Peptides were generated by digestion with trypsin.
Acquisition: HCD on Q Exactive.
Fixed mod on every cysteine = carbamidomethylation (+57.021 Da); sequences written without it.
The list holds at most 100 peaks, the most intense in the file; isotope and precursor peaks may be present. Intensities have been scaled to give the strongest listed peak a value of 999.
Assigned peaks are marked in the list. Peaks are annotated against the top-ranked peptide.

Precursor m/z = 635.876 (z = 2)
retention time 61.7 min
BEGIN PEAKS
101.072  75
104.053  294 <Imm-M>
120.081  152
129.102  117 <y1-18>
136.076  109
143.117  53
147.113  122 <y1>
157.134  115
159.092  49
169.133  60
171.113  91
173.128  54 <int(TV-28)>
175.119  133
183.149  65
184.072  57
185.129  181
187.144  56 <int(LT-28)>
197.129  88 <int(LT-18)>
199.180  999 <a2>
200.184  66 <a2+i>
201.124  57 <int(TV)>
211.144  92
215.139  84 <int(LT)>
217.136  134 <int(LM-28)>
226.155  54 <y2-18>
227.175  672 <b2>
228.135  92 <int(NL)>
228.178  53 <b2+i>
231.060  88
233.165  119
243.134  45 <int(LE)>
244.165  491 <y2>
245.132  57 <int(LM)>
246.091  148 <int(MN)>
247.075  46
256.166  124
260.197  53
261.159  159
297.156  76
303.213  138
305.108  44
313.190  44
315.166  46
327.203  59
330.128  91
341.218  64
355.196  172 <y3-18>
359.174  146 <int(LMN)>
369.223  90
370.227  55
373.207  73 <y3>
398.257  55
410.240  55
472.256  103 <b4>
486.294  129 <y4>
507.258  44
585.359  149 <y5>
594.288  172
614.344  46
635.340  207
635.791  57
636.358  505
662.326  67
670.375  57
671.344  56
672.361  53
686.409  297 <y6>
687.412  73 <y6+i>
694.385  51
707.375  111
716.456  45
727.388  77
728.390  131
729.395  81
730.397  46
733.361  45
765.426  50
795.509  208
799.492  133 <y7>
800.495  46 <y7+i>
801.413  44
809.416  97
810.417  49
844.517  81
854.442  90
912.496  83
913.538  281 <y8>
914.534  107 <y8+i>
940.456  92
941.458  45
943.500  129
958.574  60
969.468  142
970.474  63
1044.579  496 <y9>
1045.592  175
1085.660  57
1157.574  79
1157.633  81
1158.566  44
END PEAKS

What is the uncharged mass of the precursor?
Mass (neutral) 1269.737 Da, computed as (m/z − 1.00728) × 2.

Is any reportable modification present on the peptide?
Negative.

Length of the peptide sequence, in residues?
It has 11 residues.

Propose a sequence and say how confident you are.
* ILMNLTVLEPK: very high, 99%